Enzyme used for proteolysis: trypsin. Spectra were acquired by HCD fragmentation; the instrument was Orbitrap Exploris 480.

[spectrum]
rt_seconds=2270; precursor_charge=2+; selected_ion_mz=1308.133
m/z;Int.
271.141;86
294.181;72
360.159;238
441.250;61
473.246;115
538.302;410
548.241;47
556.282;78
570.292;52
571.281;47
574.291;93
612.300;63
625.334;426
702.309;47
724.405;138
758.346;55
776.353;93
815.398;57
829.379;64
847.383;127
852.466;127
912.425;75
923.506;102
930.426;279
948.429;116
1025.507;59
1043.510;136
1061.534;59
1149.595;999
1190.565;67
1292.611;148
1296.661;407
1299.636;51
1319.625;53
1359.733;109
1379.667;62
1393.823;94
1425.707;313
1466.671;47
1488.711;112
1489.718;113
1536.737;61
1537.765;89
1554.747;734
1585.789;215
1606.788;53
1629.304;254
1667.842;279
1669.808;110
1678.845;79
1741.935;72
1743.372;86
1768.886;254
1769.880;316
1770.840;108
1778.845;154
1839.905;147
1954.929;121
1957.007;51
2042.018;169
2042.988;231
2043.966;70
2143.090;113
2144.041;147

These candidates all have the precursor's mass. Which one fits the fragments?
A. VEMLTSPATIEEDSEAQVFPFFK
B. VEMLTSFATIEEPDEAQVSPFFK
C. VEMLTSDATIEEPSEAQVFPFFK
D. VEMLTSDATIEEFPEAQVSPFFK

Candidate D: VEMLTSDATIEEFPEAQVSPFFK. Matches among the b and y ions: 7 for A, 11 for B, 19 for C and 25 for D.

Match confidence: near certain
Ions assigned: 294.181: y2 | 360.159: b3 | 441.250: y3 | 473.246: b4 | 538.302: y4 | 556.282: b5-H2O | 574.291: b5 | 612.300: internal PEAQVS | 625.334: y5 | 724.405: y6 | 758.346: b7-H2O | 776.353: b7 | 829.379: b8-H2O | 847.383: b8 | 852.466: y7 | 923.506: y8 | 930.426: b9-H2O | 948.429: b9 | 1043.510: b10-H2O | 1061.534: b10 | 1149.595: y10 | 1190.565: b11 | 1296.661: y11 | 1299.636: precursor-NH3++ | 1319.625: b12 | 1425.707: y12 | 1466.671: b13 | 1536.737: y13-H2O | 1554.747: y13 | 1667.842: y14 | 1768.886: y15 | 1769.880: y15 isotope | 1839.905: y16 | 1954.929: y17